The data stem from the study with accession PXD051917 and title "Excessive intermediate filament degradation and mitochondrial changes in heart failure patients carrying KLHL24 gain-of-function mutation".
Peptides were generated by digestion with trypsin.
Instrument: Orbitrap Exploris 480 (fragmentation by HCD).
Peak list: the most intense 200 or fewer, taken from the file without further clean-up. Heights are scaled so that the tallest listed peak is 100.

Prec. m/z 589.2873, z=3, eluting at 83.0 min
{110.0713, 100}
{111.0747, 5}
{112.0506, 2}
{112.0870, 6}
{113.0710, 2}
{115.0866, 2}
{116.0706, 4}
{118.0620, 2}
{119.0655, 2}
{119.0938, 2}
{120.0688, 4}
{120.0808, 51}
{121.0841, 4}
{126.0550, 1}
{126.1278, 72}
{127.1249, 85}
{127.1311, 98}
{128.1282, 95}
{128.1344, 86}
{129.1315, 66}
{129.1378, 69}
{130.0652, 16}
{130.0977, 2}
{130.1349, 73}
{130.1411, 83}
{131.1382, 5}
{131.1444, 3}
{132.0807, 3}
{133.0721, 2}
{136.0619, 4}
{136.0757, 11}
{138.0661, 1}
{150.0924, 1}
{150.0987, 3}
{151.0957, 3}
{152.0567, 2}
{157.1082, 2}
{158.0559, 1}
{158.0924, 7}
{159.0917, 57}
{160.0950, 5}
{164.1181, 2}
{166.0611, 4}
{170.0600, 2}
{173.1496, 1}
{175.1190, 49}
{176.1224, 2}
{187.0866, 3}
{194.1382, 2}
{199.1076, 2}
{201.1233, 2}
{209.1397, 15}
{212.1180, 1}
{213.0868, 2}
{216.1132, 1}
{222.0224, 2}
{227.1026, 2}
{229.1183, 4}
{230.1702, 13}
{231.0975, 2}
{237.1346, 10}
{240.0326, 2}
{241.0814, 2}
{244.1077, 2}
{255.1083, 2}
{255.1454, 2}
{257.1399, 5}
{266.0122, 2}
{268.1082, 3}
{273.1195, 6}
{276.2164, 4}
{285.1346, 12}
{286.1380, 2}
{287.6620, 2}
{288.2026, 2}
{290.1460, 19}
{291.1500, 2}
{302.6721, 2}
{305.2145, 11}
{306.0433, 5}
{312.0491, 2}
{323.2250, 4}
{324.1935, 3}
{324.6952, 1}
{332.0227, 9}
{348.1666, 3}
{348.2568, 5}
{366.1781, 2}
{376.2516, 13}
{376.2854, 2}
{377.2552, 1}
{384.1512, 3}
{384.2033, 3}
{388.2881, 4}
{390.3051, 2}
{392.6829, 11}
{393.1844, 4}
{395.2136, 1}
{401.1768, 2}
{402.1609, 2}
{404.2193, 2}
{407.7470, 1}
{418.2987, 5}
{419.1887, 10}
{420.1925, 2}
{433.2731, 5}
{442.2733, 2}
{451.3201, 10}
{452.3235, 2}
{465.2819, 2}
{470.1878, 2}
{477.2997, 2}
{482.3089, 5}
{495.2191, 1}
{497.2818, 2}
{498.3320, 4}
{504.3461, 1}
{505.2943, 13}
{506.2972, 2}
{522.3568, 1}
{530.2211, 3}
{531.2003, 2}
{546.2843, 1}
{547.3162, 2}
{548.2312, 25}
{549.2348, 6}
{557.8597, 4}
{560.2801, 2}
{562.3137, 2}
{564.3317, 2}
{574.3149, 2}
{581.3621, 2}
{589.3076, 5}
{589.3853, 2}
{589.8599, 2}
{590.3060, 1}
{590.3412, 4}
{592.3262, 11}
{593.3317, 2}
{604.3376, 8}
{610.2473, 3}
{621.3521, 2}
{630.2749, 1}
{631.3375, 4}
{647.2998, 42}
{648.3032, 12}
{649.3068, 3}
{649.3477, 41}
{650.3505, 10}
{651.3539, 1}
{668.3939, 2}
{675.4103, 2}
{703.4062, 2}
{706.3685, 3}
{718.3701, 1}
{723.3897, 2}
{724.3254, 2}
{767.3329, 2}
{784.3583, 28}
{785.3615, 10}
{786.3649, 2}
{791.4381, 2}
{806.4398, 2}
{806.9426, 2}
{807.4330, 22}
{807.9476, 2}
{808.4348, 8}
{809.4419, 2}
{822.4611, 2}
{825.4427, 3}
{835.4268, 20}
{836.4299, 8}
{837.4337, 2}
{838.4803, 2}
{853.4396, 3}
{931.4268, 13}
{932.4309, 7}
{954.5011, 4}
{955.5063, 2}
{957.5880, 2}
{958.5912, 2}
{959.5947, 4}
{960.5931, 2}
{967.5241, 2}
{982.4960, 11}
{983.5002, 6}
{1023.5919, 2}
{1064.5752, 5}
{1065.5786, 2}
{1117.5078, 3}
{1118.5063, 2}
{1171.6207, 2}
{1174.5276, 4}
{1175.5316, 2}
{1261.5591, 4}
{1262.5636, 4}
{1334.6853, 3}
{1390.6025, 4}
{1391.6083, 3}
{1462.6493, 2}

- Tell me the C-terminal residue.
  Arginine, R.

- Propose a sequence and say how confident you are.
  [+304.2071]-AESGWFHVEEDR
Assignment confidence: 99%

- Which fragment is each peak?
  y1: 175.1190
y2: 290.1460
y3: 419.1887
y4: 548.2312
y5: 647.2998
y6: 784.3583
y6^2: 392.6829
y7: 931.4268
y8: 1117.5078
y9: 1174.5276
y10: 1261.5591
y11: 1390.6025
b1: 376.2516
b2: 505.2943
b3: 592.3262
b4: 649.3477
b5: 835.4268
b6: 982.4960
b7^2: 560.2801
y1-H2O: 157.1082
y1-NH3: 158.0924
y2-NH3: 273.1195
y3-H2O: 401.1768
y3-NH3: 402.1609
y4-H2O: 530.2211
y4-NH3: 531.2003
y5-NH3: 630.2749
y6-NH3: 767.3329
b3-H2O: 574.3149
b4-H2O: 631.3375
a1: 348.2568
a2: 477.2997
a3: 564.3317
a4: 621.3521
a5: 807.4330
a6: 954.5011
int VE-CO: 201.1233
int HV-CO: 209.1397
int GW-CO: 216.1132
int VE: 229.1183
int HV: 237.1346
int GW: 244.1077
int FH-CO: 257.1399
int FH: 285.1346
int HVE-H2O: 348.1666
int HVE: 366.1781
int FHV: 384.2033
int HVEE: 495.2191
imm H: 110.0713
imm R-NH3: 112.0870
imm F: 120.0808
imm W: 159.0917
tag ion: 305.2145
reporter ion: 126.1278
reporter ion: 127.1249
reporter ion: 127.1311
reporter ion: 128.1282
reporter ion: 128.1344
reporter ion: 129.1315
reporter ion: 129.1378
reporter ion: 130.1349
reporter ion: 130.1411
reporter ion: 131.1382
reporter ion: 131.1444
imm H iso1: 111.0747
imm F iso1: 121.0841
imm W iso1: 160.0950
y1 iso1: 176.1224
int FH iso1: 286.1380
y2 iso1: 291.1500
b1 iso1: 377.2552
y6^2 iso1: 393.1844
y3 iso1: 420.1925
b2 iso1: 506.2972
y4 iso1: 549.2348
b3 iso1: 593.3317
y5 iso1: 648.3032
y5 iso2: 649.3068
b4 iso1: 650.3505
b4 iso2: 651.3539
y6 iso1: 785.3615
y6 iso2: 786.3649
a5 iso1: 808.4348
a5 iso2: 809.4419
b5 iso1: 836.4299
b5 iso2: 837.4337
y7 iso1: 932.4309
a6 iso1: 955.5063
b6 iso1: 983.5002
y8 iso1: 1118.5063
y9 iso1: 1175.5316
y10 iso1: 1262.5636
y11 iso1: 1391.6083

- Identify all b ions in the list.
  b1, b2, b3, b4, b5, b6 and b7.

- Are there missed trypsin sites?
  Count: 0.

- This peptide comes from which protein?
  17S U2 SnRNP complex component HTATSF1 (HTATSF1, O43719), residues 120 to 131.

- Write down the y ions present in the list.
  y1, y2, y3, y4, y5, y6, y7, y8, y9, y10 and y11.